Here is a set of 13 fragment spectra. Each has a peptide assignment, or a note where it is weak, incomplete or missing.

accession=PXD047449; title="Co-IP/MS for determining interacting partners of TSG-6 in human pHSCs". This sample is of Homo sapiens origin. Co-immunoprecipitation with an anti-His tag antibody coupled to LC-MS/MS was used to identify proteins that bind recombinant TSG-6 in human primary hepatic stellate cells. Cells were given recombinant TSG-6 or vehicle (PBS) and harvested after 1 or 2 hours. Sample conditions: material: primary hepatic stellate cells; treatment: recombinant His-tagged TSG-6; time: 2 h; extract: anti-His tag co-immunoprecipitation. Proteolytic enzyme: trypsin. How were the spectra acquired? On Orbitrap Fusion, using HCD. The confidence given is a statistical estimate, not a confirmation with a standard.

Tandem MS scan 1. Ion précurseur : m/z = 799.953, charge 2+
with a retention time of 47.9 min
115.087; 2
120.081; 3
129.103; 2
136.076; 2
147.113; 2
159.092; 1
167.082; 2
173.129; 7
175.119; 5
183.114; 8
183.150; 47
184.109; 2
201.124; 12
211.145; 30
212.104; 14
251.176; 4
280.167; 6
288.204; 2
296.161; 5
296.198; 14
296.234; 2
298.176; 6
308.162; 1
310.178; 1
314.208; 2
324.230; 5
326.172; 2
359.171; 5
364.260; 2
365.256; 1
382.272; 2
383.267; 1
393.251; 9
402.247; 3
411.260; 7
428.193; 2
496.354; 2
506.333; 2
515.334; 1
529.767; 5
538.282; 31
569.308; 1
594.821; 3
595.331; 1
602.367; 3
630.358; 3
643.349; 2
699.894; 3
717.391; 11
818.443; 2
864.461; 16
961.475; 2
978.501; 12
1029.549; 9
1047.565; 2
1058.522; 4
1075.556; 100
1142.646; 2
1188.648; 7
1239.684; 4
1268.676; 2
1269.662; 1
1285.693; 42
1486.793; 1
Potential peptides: {"ISLPLPNFSS[+27.9949]LNLR": "55%", "ISLPLPNFS[+27.9949]SLNLR": "35%"}
Identified fragments (first sequence): 175.119 y1 +R, 288.204 y2 +L, 402.247 y3 +N, 515.334 y4 +L, 630.358 y5 +S[+27.9949], 717.391 y6 +S, 864.461 y7 +F, 978.501 y8 +N, 1075.556 y9 +P, 538.282 y9^2, 1188.648 y10 +L, 594.821 y10^2, 1285.693 y11 +P, 643.349 y11^2, 699.894 y12^2 +L, 201.124 b2 +IS, 314.208 b3 +L, 411.260 b4 +P, 961.475 y8-NH3, 1058.522 y9-NH3, 529.767 y9-NH3^2, 1268.676 y11-NH3, 183.114 b2-H2O, 296.198 b3-H2O, 393.251 b4-H2O, 506.333 b5-H2O, 173.129 a2, 383.267 a4, 183.150 internal LP-CO, 184.109 internal PN-CO, 211.145 internal LP, 212.104 internal PN, 280.167 internal SLP-H2O, 298.176 internal SLP, 324.230 internal LPL, 359.171 internal PNF, 569.308 internal PLPNF, 120.081 imm(F)

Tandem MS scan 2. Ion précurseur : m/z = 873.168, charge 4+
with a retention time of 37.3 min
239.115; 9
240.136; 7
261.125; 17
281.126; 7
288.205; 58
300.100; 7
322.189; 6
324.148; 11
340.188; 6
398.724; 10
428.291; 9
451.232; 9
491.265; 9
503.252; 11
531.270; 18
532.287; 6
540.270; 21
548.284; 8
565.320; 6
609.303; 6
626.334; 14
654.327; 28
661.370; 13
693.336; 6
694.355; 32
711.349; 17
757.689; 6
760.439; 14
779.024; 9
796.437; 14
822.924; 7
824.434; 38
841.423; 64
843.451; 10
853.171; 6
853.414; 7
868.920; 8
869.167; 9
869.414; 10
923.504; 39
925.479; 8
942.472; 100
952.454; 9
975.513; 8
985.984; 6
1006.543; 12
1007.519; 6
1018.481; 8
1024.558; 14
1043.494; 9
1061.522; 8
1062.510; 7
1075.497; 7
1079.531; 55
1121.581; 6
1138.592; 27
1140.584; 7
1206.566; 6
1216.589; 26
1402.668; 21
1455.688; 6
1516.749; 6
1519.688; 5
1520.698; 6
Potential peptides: {"YPIEHGIITNW[+15.9949]DDM[+15.9949]EKIWHHTFYNELR": "85%"}
Elemental formula: C160H225N41O46S
Identified fragments: 288.205 y2 +LR, 694.355 y5 +YNE, 841.423 y6 +F, 942.472 y7 +T, 1079.531 y8 +H, 540.270 y8^2, 1216.589 y9 +H, 1402.668 y10 +W, 1075.497 y16^2, 261.125 b2 +YP, 503.252 b4 +IE, 923.504 b8, 1024.558 b9 +T, 1138.592 b10 +N, 1455.688 b12 +W[+15.9949]D, 1061.522 y8-H2O, 1062.510 y8-NH3, 531.270 y8-H2O^2, 1043.494 y16-CH4SO^2, 1006.543 b9-H2O, 239.115 internal HT, 324.148 internal WH, 340.188 internal PIE

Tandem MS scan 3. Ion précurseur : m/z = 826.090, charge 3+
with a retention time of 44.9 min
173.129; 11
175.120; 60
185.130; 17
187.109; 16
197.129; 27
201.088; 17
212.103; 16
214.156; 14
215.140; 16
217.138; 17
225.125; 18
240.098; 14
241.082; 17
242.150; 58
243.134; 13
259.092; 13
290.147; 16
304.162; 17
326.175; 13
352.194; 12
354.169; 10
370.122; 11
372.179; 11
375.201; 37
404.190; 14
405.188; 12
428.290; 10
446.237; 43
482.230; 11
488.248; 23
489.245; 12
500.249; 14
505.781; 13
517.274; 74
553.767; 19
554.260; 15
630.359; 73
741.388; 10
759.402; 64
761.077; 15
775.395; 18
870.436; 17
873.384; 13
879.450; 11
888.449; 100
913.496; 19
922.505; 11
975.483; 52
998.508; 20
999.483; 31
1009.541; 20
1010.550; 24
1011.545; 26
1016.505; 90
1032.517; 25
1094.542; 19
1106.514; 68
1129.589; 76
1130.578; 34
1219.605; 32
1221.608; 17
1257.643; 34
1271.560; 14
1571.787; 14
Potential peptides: {"K[+58.0055]LKSMEAEMIQLQEELAAAER": "70%"}
Identified fragments: 175.120 y1 +R, 304.162 y2 +E, 375.201 y3 +A, 446.237 y4 +A, 517.274 y5 +A, 630.359 y6 +L, 759.402 y7 +E, 888.449 y8 +E, 1016.505 y9 +Q, 1129.589 y10 +L, 1257.643 y11 +Q, 428.290 b3 +K[+58.0055]LK, 775.395 b6 +SME, 975.483 b8 +AE, 488.248 b8^2, 1106.514 b9 +M, 553.767 b9^2, 1219.605 b10 +I, 500.249 y5-NH3, 741.388 y7-H2O, 870.436 y8-H2O, 999.483 y9-NH3, 1571.787 b13-NH3, 185.130 internal LA, 201.088 internal EA, 214.156 internal IQ-CO, 215.140 internal EL-CO, 225.125 internal EL-H2O, 241.082 internal EE-H2O, 242.150 internal IQ, 243.134 internal EL, 259.092 internal EE, 354.169 internal EEL-H2O, 372.179 internal EEL

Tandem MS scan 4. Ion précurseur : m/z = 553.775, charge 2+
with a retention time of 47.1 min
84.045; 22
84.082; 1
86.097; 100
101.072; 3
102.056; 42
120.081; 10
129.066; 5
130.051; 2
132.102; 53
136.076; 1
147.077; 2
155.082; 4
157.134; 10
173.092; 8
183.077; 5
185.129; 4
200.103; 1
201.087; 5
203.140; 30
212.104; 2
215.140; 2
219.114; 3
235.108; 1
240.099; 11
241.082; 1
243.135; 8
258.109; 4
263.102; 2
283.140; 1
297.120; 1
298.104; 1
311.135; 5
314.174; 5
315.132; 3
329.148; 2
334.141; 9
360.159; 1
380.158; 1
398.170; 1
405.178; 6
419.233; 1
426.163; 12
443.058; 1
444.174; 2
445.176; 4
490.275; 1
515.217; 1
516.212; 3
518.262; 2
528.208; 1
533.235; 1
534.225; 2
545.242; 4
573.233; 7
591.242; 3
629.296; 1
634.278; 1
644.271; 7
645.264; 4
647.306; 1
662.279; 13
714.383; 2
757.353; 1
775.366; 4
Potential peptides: {"EQADFALEAL": "50%", "EQADFAIEAL": "50%"}
Identified fragments (first sequence): 132.102 y1 +L, 203.140 y2 +A, 258.109 b2 +EQ, 329.148 b3 +A, 444.174 b4 +D, 591.242 b5 +F, 662.279 b6 +A, 775.366 b7 +L, 185.129 y2-H2O, 314.174 y3-H2O, 240.099 b2-H2O, 241.082 b2-NH3, 311.135 b3-H2O, 426.163 b4-H2O, 573.233 b5-H2O, 644.271 b6-H2O, 757.353 b7-H2O, 102.056 a1, 173.092 internal EA-CO, 183.077 internal EA-H2O, 200.103 internal QA, 201.087 internal EA, 215.140 internal LE-CO, 219.114 internal FA, 235.108 internal DF-CO, 243.135 internal LE, 263.102 internal DF, 315.132 internal QAD, 334.141 internal ADF, 405.178 internal ADFA, 84.045 imm(E-H2O), 86.097 imm(L/I), 101.072 imm(Q), 120.081 imm(F)

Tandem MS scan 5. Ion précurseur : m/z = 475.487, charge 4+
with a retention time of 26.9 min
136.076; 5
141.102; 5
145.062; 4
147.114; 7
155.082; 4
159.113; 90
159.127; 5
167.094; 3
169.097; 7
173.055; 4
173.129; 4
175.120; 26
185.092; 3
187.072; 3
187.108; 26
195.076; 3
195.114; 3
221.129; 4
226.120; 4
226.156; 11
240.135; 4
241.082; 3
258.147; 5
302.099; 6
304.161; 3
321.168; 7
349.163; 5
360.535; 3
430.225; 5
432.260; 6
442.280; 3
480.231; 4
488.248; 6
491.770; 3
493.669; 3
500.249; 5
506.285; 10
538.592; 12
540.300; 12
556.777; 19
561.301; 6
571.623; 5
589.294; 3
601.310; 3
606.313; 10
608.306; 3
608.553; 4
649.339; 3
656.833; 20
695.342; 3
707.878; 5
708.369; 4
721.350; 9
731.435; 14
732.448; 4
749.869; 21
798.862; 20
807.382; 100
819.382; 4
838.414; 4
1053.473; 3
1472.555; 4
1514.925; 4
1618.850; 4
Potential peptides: {"VSVN[+0.9840]GETVHREEEKER": "90%"}
Elemental formula: C77H127N25O31
Identified fragments: 175.120 y1 +R, 304.161 y2 +E, 432.260 y3 +K, 561.301 y4 +E, 819.382 y6 +EE, 488.248 y7^2 +R, 556.777 y8^2 +H, 606.313 y9^2 +V, 656.833 y10^2 +T, 721.350 y11^2 +E, 749.869 y12^2 +G, 500.249 y12^3, 807.382 y13^2 +N[+0.9840], 538.592 y13^3, 187.108 b2 +VS, 798.862 y13-NH3^2, 169.097 b2-H2O, 159.113 a2, 145.062 internal N[+0.9840]G-CO, 173.055 internal N[+0.9840]G, 187.072 internal GE, 240.135 internal EK-H2O, 258.147 internal EK, 302.099 internal N[+0.9840]GE

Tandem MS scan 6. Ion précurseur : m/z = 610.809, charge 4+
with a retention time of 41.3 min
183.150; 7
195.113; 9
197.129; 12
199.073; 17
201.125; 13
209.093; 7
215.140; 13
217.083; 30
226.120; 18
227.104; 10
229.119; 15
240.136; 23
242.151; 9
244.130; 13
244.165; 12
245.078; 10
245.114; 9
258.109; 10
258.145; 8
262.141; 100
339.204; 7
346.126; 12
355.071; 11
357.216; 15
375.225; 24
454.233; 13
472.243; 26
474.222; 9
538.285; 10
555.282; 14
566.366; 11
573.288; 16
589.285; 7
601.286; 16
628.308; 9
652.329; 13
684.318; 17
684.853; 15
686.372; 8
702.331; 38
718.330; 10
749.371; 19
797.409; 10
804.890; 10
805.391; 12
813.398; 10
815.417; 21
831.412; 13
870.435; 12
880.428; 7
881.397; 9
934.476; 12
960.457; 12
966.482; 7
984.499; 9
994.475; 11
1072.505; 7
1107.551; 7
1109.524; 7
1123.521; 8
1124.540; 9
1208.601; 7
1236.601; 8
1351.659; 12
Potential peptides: {"TN[+0.9840]EKVELQELNDRFANYIDK": "98%"}
Elemental formula: C106H166N28O38
Identified fragments: 262.141 y2 +DK, 375.225 y3 +I, 538.285 y4 +Y, 652.329 y5 +N, 870.435 y7 +FA, 628.308 y10^2 +NDR, 684.853 y11^2 +L, 749.371 y12^2 +E, 813.398 y13^2 +Q, 934.476 y15^2 +EL, 217.083 b2 +TN[+0.9840], 346.126 b3 +E, 474.222 b4 +K, 573.288 b5 +V, 702.331 b6 +E, 815.417 b7 +L, 472.243 b8^2 +Q, 1072.505 b9 +E, 244.130 y2-H2O, 245.114 y2-NH3, 357.216 y3-H2O, 1124.540 y9-NH3, 1351.659 y11-NH3, 804.890 y13-NH3^2, 199.073 b2-H2O, 555.282 b5-H2O, 684.318 b6-H2O, 797.409 b7-H2O, 201.125 internal VE-CO, 229.119 internal VE, 240.136 internal EK-H2O, 242.151 internal LQ, 245.078 internal N[+0.9840]E, 258.109 internal QE, 258.145 internal EK, 805.391 y13-NH3^2+i

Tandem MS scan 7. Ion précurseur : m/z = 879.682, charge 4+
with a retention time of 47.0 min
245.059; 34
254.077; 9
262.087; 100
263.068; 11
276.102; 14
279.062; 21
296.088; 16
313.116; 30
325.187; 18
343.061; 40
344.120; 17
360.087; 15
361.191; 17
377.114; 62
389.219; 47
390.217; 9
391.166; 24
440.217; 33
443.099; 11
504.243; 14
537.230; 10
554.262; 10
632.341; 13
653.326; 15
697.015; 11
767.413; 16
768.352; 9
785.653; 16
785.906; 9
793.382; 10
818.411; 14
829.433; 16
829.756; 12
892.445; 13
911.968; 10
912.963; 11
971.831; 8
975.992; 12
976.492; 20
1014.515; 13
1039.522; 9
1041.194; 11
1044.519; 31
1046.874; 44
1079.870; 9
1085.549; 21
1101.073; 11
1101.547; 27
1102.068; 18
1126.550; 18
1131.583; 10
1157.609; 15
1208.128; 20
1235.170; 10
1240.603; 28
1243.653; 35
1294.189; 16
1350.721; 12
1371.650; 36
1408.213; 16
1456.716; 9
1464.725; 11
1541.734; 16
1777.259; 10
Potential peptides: {"NM[+15.9949]DPLNDN[+0.9840]VATLLHQSSDRFVAELWKDVDR": "60%", "NM[+15.9949]DPLN[+0.9840]DNVATLLHQSSDRFVAELWKDVDR": "20%", "NM[+15.9949]DPLNDNVATLLHQSSDRFVAELWKDVDR via the M+1 peak": "10%"}
Identified fragments (first sequence): 389.219 y3 +VDR, 504.243 y4 +D, 632.341 y5 +K, 818.411 y6 +W, 1131.583 y9 +AEL, 767.413 y12^2 +RFV, 911.968 y15^2 +SSD, 975.992 y16^2 +Q, 1044.519 y17^2 +H, 1101.073 y18^2 +L, 1157.609 y19^2 +L, 1208.128 y20^2 +T, 1243.653 y21^2 +A, 829.433 y21^3, 1408.213 y24^2 +DN[+0.9840]V, 785.653 y27^4 +PLN, 1085.549 y28^3 +D, 262.087 b2 +NM[+15.9949], 377.114 b3 +D, 1456.716 y25-NH3^2, 245.059 b2-NH3, 313.116 b3-CH4SO, 360.087 b3-NH3, 325.187 internal PLN, 440.217 internal DPLN, 785.906 y27^4+i, 976.492 y16^2+i

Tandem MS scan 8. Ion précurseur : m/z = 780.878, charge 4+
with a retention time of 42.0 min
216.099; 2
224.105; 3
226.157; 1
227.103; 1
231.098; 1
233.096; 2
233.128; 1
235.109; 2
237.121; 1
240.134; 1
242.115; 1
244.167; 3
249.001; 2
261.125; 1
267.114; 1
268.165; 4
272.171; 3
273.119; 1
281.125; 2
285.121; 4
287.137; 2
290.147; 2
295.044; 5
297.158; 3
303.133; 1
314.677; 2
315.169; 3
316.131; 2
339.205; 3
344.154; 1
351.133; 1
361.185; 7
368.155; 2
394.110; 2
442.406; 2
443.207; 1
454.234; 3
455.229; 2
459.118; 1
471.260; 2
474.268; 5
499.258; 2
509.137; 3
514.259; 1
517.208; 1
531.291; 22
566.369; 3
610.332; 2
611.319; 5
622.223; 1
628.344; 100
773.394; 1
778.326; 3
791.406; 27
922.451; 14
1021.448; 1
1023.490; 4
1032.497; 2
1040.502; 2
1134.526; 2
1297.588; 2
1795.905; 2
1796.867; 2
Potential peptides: {"C[+71.0371]DVDIRKDLYAN[+0.9840]TVLSGGSTM[+15.9949]YPGIADR via the M+2 peak": "85%"}
Elemental formula: C132H212N36O47S2
Identified fragments: 290.147 y2 +DR, 361.185 y3 +A, 474.268 y4 +I, 531.291 y5 +G, 628.344 y6 +P, 314.677 y6^2, 791.406 y7 +Y, 455.229 b11^3, 1040.502 b19^2, 273.119 y2-NH3, 344.154 y3-NH3, 514.259 y5-NH3, 610.332 y6-H2O, 611.319 y6-NH3, 773.394 y7-H2O, 233.128 internal YP-CO, 235.109 internal YA, 261.125 internal YP, 268.165 internal PGI, 303.133 internal GGST, 315.169 internal LSGG, 339.205 internal PGIA, 454.234 internal PGIAD

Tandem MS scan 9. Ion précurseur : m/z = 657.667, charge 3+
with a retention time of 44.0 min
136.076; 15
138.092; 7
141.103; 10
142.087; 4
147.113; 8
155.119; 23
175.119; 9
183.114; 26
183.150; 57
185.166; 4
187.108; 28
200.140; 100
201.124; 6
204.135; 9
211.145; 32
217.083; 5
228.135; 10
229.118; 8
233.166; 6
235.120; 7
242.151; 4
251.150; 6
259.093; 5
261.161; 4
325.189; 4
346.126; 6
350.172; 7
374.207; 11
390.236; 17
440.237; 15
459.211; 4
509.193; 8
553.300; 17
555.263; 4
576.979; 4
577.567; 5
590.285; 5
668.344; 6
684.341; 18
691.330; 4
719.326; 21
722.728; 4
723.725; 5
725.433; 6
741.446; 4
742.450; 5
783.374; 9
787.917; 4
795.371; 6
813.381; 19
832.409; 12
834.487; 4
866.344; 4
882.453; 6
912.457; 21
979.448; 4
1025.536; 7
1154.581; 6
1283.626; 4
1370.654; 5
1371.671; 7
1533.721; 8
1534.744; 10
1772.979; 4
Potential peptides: {"NLPIYSEEIVEMYK[+58.0055]GK": "75%"}
Identified fragments: 147.113 y1 +K, 204.135 y2 +G, 390.236 y3 +K[+58.0055], 553.300 y4 +Y, 684.341 y5 +M, 813.381 y6 +E, 912.457 y7 +V, 1025.536 y8 +I, 1154.581 y9 +E, 1283.626 y10 +E, 1370.654 y11 +S, 1533.721 y12 +Y, 228.135 b2 +NL, 325.189 b3 +P, 187.108 y2-NH3, 795.371 y6-H2O, 200.140 a2, 183.150 internal LP-CO, 201.124 internal VE-CO, 211.145 internal LP, 217.083 internal SE, 229.118 internal VE, 259.093 internal EE, 346.126 internal SEE, 350.172 internal YK[+58.0055], 374.207 internal PIY, 459.211 internal SEEI, 509.193 internal YSEE, 590.285 internal PIYSE, 719.326 internal PIYSEE, 136.076 imm(Y)

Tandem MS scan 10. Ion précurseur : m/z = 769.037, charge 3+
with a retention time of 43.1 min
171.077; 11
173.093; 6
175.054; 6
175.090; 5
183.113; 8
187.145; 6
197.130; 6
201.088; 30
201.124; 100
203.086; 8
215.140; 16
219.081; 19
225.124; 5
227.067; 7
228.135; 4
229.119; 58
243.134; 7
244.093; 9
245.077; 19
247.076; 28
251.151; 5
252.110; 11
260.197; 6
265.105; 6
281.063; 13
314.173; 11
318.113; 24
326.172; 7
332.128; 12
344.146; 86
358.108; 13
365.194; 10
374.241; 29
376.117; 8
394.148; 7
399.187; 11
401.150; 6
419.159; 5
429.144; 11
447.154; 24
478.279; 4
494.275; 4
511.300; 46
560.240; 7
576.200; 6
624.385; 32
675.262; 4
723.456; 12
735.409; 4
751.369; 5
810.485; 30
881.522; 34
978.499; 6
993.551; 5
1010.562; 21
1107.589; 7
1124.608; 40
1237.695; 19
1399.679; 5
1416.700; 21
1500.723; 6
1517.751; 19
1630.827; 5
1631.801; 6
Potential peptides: {"VEDMAELTC[+47.9847]LNEASVLHNLR": "30%"}
Identified fragments: 1416.700 y12, 1517.751 y13 +T, 1630.827 y14 +L, 229.119 b2 +VE, 344.146 b3 +D, 675.262 b6 +MAE, 1399.679 y12-NH3, 1500.723 y13-NH3, 201.124 a2, 314.173 internal AEL, 318.113 internal DMA, 332.128 internal MAE, 358.108 internal EDM-H2O, 365.194 internal LHN, 376.117 internal EDM, 447.154 internal EDMA, 478.279 internal LHNL

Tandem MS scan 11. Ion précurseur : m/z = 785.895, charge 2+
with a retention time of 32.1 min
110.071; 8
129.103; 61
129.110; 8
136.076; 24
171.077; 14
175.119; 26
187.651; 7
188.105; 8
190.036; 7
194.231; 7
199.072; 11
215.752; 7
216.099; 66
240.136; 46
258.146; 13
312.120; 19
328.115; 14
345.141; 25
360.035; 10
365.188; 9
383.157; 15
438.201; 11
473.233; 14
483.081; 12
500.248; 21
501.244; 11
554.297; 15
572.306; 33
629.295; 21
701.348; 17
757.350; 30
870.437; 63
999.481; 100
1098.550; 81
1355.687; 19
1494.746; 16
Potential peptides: {"TNEKVELQELN[-17.0265]DR": "70%"}
Identified fragments: 175.119 y1 +R, 500.248 y4 +LN[-17.0265]D, 629.295 y5 +E, 757.350 y6 +Q, 870.437 y7 +L, 999.481 y8 +E, 1098.550 y9 +V, 1355.687 y11 +EK, 216.099 b2 +TN, 345.141 b3 +E, 473.233 b4 +K, 572.306 b5 +V, 701.348 b6 +E, 199.072 b2-NH3, 328.115 b3-NH3, 554.297 b5-H2O, 188.105 a2, 240.136 internal EK-H2O, 258.146 internal EK

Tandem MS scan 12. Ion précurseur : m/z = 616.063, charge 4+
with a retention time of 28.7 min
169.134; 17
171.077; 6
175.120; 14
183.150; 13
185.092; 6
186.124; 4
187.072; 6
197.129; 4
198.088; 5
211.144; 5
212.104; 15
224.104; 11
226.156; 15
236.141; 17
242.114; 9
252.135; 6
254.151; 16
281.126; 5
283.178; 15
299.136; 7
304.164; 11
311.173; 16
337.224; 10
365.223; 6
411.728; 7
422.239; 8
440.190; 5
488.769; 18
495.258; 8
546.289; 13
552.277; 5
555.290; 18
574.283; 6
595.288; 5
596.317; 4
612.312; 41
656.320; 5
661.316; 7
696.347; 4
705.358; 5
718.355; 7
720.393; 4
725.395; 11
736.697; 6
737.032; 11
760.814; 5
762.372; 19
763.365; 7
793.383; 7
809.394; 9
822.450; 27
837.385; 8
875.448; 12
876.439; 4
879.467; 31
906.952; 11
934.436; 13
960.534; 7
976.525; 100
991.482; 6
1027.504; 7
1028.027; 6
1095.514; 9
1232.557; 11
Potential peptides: {"GPVGPSGPPGKDGTSGHPGPIGP[+15.9949]P[+15.9949]GPR": "35%", "GPVGPSGPPGKDGTSGHPGPIGPP[+15.9949]GP[+15.9949]R": "35%"}
Identified fragments (first sequence): 175.120 y1 +R, 555.290 y5, 612.312 y6 +G, 725.395 y7 +I, 822.450 y8 +P, 411.728 y8^2, 879.467 y9 +G, 976.525 y10 +P, 488.769 y10^2, 906.952 y19^2, 656.320 y21^3 +GP, 1027.504 y22^2 +S, 736.697 y24^3 +GP, 254.151 b3 +GPV, 311.173 b4 +G, 495.258 b6 +PS, 552.277 b7 +G, 595.288 y6-NH3, 236.141 b3-H2O, 226.156 a3, 283.178 a4, 169.134 internal PV-CO, 171.077 internal GP[+15.9949], 183.150 internal PI-CO, 185.092 internal PS, 186.124 internal GK, 197.129 internal PV, 211.144 internal PI, 224.104 internal GPS-H2O, 242.114 internal GPS, 252.135 internal GPP, 299.136 internal GPSG, 422.239 internal PGPIG, 737.032 y24^3+i

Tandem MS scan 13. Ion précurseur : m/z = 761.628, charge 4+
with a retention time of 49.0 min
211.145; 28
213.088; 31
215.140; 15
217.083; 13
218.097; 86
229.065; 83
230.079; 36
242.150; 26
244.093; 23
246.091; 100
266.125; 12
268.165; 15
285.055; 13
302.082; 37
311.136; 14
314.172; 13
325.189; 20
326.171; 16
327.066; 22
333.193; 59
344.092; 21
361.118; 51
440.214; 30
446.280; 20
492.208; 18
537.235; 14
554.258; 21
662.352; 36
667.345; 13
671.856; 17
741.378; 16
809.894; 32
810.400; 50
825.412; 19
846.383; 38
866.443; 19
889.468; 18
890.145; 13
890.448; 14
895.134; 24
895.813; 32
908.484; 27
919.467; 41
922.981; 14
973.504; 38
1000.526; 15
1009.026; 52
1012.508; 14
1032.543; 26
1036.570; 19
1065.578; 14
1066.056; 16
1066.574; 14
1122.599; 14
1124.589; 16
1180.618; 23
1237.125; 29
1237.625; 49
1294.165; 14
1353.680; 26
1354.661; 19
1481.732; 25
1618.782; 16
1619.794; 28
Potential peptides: {"NMDPLNDNIATLLHQSS[+27.9949]DKFVSELWK": "45%", "NMDPLNDNIATLLHQS[+27.9949]SDKFVSELWK": "40%"}
Identified fragments (first sequence): 333.193 y2 +WK, 446.280 y3 +L, 662.352 y5 +SE, 908.484 y7 +FV, 1036.570 y8 +K, 1353.680 y11 +SS[+27.9949]D, 1481.732 y12 +Q, 741.378 y12^2, 1618.782 y13 +H, 809.894 y13^2, 866.443 y14^2 +L, 922.981 y15^2 +L, 973.504 y16^2 +T, 1009.026 y17^2 +A, 1065.578 y18^2 +I, 1122.599 y19^2 +N, 1237.125 y21^2 +ND, 895.134 y23^3 +PL, 246.091 b2 +NM, 361.118 b3 +D, 1000.526 y17-NH3^2, 229.065 b2-NH3, 344.092 b3-NH3, 218.097 a2, 211.145 internal PL, 213.088 internal DP, 215.140 internal TL, 217.083 internal SE, 230.079 internal ND, 266.125 internal HQ, 325.189 internal PLN, 326.171 internal DPL, 440.214 internal DPLN, 554.258 internal PLNDN, 667.345 internal PLNDNI, 810.400 y13^2+i, 1237.625 y21^2+i, 1619.794 y13+i